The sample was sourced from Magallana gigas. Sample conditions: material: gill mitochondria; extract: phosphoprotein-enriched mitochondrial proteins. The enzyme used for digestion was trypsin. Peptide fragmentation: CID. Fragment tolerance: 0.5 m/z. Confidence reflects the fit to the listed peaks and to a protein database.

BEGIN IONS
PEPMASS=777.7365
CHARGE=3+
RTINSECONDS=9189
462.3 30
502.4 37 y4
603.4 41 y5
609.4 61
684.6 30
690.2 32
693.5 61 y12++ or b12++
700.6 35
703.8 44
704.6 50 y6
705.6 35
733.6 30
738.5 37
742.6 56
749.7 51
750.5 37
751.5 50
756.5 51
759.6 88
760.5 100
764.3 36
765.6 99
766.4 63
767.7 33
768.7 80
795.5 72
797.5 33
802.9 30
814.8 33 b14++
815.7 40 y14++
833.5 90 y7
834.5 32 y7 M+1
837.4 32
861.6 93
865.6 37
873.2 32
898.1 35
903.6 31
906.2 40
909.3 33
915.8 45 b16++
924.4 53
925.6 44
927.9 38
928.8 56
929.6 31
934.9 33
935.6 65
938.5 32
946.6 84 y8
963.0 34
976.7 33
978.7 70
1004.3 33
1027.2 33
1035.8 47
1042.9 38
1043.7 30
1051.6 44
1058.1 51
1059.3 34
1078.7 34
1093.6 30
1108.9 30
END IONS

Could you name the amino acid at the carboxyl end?
K = lysine.

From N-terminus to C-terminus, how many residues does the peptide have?
The peptide has 20 residues.

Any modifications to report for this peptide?
No.

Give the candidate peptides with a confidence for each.
EKEVSEEDIVNILETTIQNK - very high, 99%